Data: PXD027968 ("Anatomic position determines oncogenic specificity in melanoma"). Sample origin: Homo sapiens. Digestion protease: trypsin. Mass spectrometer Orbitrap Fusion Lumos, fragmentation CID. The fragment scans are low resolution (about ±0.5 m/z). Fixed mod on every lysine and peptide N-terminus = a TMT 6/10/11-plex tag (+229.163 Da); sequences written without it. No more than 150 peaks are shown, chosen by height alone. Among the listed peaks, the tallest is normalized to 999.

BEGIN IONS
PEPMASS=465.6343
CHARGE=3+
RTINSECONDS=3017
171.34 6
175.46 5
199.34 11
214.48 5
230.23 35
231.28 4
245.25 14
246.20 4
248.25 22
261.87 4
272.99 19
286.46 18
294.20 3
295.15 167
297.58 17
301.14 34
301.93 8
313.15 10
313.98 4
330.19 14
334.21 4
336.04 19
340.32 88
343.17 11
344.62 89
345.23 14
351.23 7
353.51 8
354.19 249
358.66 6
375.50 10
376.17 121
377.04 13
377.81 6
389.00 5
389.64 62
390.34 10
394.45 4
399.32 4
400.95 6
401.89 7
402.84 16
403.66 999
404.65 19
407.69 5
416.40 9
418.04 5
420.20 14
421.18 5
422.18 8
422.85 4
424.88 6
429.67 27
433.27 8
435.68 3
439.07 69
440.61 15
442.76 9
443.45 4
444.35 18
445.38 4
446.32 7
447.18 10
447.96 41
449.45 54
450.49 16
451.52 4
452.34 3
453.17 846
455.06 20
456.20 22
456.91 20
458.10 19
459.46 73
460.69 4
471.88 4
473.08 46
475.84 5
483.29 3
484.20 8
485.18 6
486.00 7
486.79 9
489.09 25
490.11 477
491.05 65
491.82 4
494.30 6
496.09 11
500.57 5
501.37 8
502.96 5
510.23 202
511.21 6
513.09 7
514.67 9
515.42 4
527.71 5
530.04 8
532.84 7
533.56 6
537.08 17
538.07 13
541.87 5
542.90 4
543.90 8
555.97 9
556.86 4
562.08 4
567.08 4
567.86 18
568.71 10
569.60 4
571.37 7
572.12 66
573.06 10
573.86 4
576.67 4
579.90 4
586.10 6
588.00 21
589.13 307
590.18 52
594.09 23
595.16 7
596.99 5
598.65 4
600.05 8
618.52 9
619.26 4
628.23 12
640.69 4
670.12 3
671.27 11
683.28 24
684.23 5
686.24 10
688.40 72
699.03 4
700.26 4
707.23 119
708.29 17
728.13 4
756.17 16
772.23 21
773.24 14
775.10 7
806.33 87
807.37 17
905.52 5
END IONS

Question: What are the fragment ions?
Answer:
376.17,y1
490.11,y2
589.13,y3
295.15,y3++
688.40,y4
344.62,y4++
429.67,y6++
594.09,b4
707.23,b5
354.19,b5++
806.33,b6
403.66,b6++
453.17,b7++
510.23,b8++
473.08,y2-NH3
572.12,y3-NH3
377.04,y1 isotope
491.05,y2 isotope
573.06,y3-NH3 isotope
590.18,y3 isotope
595.16,b4 isotope
708.29,b5 isotope
807.37,b6 isotope

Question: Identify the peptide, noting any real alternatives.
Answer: HAVGIVVNK [99%]

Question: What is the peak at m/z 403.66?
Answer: The identity of the m/z 403.66 peak is b6++: the first 6 residues (HAVGIV), charge 2+.

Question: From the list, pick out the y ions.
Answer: y1, y2, y3, y4 and y6.

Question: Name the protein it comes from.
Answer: Large ribosomal subunit protein eL21 (RPL21, P46778), residues 70 to 78.